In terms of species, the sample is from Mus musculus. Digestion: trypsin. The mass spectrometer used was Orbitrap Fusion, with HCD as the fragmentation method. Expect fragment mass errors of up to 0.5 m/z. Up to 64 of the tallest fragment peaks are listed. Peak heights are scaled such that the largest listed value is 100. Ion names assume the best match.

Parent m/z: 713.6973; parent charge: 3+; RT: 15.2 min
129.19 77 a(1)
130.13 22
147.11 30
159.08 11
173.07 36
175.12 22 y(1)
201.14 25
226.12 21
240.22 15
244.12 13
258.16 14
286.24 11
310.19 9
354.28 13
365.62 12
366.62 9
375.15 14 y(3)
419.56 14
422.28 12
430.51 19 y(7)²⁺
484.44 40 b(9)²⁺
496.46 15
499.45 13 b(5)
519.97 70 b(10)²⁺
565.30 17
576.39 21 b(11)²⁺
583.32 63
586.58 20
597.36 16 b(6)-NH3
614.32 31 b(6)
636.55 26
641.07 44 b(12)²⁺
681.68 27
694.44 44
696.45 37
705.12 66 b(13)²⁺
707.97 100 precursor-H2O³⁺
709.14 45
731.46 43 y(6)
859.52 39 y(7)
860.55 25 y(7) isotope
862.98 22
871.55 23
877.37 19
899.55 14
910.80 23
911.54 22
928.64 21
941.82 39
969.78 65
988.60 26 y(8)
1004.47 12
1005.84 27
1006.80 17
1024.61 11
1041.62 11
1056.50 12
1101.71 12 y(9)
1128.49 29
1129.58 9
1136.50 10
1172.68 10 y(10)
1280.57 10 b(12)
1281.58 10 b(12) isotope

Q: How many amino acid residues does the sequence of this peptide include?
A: 19 residues.

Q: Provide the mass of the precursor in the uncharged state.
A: With 1.00728 as the proton mass, (m/z − 1.00728) × 3 = 2138.070 Da.

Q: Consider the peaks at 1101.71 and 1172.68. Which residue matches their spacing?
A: Peak-to-peak difference 70.97; matches alanine (A), residue mass 71.04.

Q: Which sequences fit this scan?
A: {"RGPTSDSHEALEKEVQSLR": "99%"}

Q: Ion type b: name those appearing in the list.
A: b5, b6, b9, b10, b11, b12 and b13.

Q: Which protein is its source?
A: TRIO and F-actin-binding protein (Triobp, Q99KW3), residues 1708 to 1726.

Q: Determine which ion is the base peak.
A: What appears at m/z 707.97 is precursor-H2O³⁺, namely the whole peptide after loss of water.